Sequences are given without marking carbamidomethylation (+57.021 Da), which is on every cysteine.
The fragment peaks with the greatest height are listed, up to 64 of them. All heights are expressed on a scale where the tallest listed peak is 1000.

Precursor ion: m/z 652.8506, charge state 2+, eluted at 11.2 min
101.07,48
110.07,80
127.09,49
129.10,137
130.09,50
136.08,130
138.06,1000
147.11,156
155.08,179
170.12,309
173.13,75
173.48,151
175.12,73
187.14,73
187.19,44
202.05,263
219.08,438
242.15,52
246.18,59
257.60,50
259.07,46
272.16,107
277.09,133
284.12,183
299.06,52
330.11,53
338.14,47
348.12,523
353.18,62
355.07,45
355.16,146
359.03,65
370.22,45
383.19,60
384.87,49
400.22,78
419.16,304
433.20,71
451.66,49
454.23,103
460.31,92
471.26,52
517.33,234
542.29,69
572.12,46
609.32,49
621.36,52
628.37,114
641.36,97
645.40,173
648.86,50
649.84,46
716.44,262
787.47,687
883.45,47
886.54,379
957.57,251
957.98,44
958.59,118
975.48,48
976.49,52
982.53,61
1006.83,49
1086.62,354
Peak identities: y1 = 147.11; y2 = 246.18; y3 = 460.31; y4 = 517.33; y5 = 645.40; y6 = 716.44; y7 = 787.47; y8 = 886.54; y10 = 1086.62; b2 = 219.08; b3 = 348.12; b4 = 419.16; y1-H2O = 129.10; y1-NH3 = 130.09; y5-NH3 = 628.37; b2-CH4SO = 155.08; b3-CH4SO = 284.12; b3-H2O = 330.11; b4-CH4SO = 355.16; b5-CH4SO = 454.23; int(AVA) = 242.15; int(M(ox)E-H2O) = 259.07; int(M(ox)E) = 277.09; int(QGK(hib)) = 400.22; int(AQGK(hib)) = 471.26; Imm-Q = 101.07
Best candidate: AM(ox)EAVAAQGK(hib)VK (confidence 90%)
Molecular formula: C55H97N15O19S
Calculated monoisotopic mass: 1303.6806 Da
Precursor error: +4.6 ppm
Explained intensity: 56%
Bond coverage: 10 of 11
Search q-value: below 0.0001
Protein: Phosphoglycerate mutase 1 (Pgam1, Q9DBJ1)
Protein positions: 242-253
Protein's organism: Mus musculus
Stretches of unproven order: A1-M2

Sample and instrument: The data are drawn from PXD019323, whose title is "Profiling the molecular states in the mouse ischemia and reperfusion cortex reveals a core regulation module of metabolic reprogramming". The sample under study is from Mus musculus. The peptides result from digestion with trypsin. How were the spectra acquired? On Q Exactive Plus, using HCD.